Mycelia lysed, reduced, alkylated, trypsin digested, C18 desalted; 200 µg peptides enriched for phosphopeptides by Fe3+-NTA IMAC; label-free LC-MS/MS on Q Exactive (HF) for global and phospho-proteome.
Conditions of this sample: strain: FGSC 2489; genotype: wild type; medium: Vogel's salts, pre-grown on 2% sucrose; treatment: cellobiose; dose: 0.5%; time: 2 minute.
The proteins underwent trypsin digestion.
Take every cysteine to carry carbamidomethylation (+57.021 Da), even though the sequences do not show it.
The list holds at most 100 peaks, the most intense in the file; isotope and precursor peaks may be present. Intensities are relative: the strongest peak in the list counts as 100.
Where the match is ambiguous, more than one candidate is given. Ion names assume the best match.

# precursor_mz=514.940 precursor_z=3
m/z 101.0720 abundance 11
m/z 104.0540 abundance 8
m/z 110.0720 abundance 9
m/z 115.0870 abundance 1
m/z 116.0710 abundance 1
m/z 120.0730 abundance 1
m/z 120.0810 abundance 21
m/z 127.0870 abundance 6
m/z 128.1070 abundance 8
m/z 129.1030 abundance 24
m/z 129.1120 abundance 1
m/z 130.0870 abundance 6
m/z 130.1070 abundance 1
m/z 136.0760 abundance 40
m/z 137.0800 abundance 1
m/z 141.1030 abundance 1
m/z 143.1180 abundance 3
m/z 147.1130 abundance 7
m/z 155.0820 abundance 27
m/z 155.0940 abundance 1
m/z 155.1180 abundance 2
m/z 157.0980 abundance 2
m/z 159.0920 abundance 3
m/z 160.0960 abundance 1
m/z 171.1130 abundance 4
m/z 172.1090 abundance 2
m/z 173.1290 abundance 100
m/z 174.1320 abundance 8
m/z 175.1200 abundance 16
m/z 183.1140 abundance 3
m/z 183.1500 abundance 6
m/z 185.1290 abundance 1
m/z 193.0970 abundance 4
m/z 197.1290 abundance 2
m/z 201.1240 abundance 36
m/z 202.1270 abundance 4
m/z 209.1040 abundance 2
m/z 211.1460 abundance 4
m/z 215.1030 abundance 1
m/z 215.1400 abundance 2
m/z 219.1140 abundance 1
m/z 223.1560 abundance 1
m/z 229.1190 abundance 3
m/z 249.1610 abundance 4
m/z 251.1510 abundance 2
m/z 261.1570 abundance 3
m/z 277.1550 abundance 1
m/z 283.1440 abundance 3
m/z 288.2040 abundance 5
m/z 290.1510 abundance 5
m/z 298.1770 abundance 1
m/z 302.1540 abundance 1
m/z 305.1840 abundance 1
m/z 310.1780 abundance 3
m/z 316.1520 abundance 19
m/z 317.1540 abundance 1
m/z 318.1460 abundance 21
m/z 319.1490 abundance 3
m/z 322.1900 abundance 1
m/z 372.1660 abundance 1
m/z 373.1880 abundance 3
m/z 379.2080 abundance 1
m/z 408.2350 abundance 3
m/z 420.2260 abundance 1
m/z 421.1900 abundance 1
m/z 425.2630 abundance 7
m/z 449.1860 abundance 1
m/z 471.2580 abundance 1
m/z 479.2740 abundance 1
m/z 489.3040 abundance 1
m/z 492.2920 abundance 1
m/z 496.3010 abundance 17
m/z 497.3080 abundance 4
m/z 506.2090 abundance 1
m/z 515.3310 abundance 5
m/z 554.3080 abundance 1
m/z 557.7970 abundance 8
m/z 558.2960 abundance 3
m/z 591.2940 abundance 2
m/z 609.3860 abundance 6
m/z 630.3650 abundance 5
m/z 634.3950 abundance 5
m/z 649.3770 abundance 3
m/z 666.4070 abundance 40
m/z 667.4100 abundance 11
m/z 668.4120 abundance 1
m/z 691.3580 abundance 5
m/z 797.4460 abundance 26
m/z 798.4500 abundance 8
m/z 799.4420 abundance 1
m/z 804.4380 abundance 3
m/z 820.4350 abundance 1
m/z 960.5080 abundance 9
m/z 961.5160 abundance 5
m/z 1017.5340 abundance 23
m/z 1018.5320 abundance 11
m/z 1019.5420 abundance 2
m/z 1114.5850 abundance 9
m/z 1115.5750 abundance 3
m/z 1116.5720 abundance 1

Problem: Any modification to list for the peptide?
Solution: No.

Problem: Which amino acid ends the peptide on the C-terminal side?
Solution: Arginine, R.

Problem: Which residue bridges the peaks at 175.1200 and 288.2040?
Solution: Gap: 113.0840 | Match: leucine or isoleucine (L/I) | Residue mass: 113.0841

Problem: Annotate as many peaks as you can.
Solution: 175.12: y1+ +R, 288.20: y2+ +L, 425.26: y3+ +H, 496.30: y4+ +A, 609.39: y5+ +I, 666.41: y6+ +G, 797.45: y7+ +M, 960.51: y8+ +Y, 1017.53: y9+ +G, 1114.59: y10+ +P, 557.80: y10++, 201.12: b2+ +TV, 316.15: b3+ +D, 408.24: y3-NH3+, 479.27: y4-NH3+, 649.38: y6-NH3+, 183.11: b2-H2O+, 173.13: a2+, 127.09: int PG-CO, 143.12: int GI-CO, 155.08: int PG, 171.11: int GI, 183.15: int LP-CO, 185.13: int IA, 209.10: int AH, 211.15: int LP, 215.10: int VD, 223.16: int HL-CO, 229.12: int DL, 251.15: int HL, 302.15: int MGI, 318.15: int PGY, 322.19: int IAH, 379.21: int GIAH, 449.19: int PGYM, 506.21: int PGYMG, 104.05: imm. M, 110.07: imm. H, 136.08: imm. Y, 137.08: imm. Y iso1, 174.13: a2+ iso1, 202.13: b2+ iso1, 317.15: b3+ iso1, 319.15: int PGY iso1, 497.31: y4+ iso1, 558.30: y10++ iso1, 667.41: y6+ iso1, 668.41: y6+ iso2, 798.45: y7+ iso1, 961.52: y8+ iso1, 1018.53: y9+ iso1, 1019.54: y9+ iso2

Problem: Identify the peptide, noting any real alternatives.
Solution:
- TVDLPGYMGIAHLR: 99%